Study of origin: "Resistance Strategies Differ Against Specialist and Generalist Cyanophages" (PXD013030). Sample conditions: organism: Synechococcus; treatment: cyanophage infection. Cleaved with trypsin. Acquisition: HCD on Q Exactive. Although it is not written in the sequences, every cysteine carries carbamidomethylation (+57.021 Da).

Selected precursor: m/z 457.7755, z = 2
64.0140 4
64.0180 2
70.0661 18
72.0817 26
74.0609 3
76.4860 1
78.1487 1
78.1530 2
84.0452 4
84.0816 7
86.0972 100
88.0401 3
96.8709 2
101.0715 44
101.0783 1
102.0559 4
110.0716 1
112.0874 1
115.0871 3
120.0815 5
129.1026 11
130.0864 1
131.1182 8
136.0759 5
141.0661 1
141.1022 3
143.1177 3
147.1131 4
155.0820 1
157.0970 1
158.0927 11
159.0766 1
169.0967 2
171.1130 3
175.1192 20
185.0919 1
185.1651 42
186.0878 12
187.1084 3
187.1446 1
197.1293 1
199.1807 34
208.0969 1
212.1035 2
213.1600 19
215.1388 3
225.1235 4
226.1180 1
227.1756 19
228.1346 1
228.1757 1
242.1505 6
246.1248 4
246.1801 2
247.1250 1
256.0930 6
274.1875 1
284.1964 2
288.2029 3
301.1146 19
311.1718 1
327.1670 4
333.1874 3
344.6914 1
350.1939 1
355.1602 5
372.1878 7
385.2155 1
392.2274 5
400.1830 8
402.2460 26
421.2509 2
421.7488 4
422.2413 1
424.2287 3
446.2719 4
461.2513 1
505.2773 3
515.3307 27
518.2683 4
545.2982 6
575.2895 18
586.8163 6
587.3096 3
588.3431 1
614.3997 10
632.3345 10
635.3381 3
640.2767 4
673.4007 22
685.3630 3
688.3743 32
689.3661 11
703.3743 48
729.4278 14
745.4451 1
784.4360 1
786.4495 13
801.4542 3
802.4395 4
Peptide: LQGAVLSAR (95%)
PTMs: none | Theoretical neutral mass: 913.5345 Da | Precursor error: +2.1 ppm | Matched intensity: 31% | Cleavages seen: 5 of 8 | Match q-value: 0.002 | Neutral mass: 913.536 Da | Residues the ladder does not order: G3-V5, S7-A8
Interpreted peaks: y1 (175.1192), y3 (333.1874), y4 (446.2719), y7 (673.4007), y8 (801.4542), b2 (242.1505), y1-NH3 (158.0927), y8-NH3 (784.4360), y8-H2O++ (392.2274), b2-NH3 (225.1235), int(GAV) (228.1346), int(AVL) (284.1964), Imm-V (72.0817), Imm-Q-NH3 (84.0452), Imm-L/I (86.0972), Imm-Q (101.0715), Imm-R-NH3 (112.0874)